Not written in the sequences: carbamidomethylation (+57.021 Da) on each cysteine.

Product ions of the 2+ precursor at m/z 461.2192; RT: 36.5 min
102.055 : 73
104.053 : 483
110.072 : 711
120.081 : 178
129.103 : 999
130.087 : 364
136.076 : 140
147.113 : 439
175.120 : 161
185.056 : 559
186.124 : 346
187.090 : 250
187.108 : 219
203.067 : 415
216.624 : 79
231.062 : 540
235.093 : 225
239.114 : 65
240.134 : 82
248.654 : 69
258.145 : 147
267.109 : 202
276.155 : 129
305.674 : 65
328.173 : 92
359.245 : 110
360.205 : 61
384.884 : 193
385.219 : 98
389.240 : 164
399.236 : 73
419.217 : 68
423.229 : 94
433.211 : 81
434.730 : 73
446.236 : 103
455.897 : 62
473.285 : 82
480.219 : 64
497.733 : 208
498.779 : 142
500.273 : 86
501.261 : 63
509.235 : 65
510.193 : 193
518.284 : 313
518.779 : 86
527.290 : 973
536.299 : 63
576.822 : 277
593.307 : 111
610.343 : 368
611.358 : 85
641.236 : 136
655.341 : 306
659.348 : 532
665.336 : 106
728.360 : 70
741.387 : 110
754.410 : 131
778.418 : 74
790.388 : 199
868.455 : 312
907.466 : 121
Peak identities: 175.12 y1 | 473.29 y4 | 659.35 y6 | 790.39 y7 | 235.09 a2 | 102.06 imm. E | 104.05 imm. M
First choice: MMGEQVAR
Estimated confidence: high
Other candidates: CGVSELEK (very low)
The fragments do not clearly separate these candidates.
Mods: none; Chemical formula: C36H64N12O12S2; Theoretical neutral mass: 920.4208 Da; Matched intensity: 13%; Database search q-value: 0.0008; Source protein: Prostaglandin reductase 1 (Ptgr1, Q91YR9); Position in protein: 63-70; Protein's organism: Mus musculus; Precursor neutral mass: 920.424 Da; Order not fixed by the main ion series: G3-E4, Q5-A7
Probable second peptide in the scan: HEAGDMMGGHAIR/3 at m/z 461.21, with 267.11 b2 | 510.19 b5 | 610.34 y6 | 641.24 b6 | 741.39 y7

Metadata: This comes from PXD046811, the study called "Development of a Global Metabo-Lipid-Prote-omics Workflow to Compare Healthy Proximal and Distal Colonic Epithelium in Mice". The sample comes from Mus musculus. The sample: genotype: wild type; health: healthy. Enzymatic digestion was performed using trypsin. Spectra from Q Exactive HF-X, fragmentation method HCD.